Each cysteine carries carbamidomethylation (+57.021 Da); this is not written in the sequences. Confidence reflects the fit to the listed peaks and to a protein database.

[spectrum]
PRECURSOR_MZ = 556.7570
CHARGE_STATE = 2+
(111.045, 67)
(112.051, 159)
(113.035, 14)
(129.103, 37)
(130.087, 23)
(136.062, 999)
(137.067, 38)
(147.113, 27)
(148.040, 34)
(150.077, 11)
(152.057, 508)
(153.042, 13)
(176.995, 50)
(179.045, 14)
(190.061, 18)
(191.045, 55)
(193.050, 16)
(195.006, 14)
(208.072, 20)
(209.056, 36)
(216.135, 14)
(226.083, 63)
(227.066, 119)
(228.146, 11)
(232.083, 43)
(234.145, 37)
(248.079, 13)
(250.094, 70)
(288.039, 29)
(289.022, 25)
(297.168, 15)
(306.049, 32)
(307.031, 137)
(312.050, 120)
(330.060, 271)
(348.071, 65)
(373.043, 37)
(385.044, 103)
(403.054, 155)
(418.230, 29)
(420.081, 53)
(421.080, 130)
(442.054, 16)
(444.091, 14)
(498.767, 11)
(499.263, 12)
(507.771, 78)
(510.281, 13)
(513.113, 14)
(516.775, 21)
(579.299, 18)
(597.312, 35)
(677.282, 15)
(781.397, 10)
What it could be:
1) RAS(+79.97)AAASPSSK - 75%
2) RASAAAS(+79.97)PSSK - 15%
The fragments leave the site open.
Source protein: Peroxin (pex19, Q1K773) | Species: Neurospora crassa
Peak identities under the best match:
y1-H2O 129.103
y1-NH3 130.087
y1 147.113
y2-H2O 216.135
b2 228.146
y2 234.145
b3-H3PO4 297.168
y4 418.230
parent-H3PO4++ 507.771
b6-H3PO4 510.281
b7-H3PO4 597.312
b7-H2O 677.282
b9-H3PO4 781.397

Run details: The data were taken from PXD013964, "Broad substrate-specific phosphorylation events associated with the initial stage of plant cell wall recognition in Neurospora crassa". Source species: Neurospora crassa. Recorded for this sample: strain: FGSC 2489; genotype: wild type; medium: Vogel's salts, pre-grown on 2% sucrose; treatment: D-xylose; dose: 2 mM; time: 2 minute; extract: IMAC phosphopeptide enrichment. Peptides were produced with trypsin as the protease. Data were collected on Q Exactive.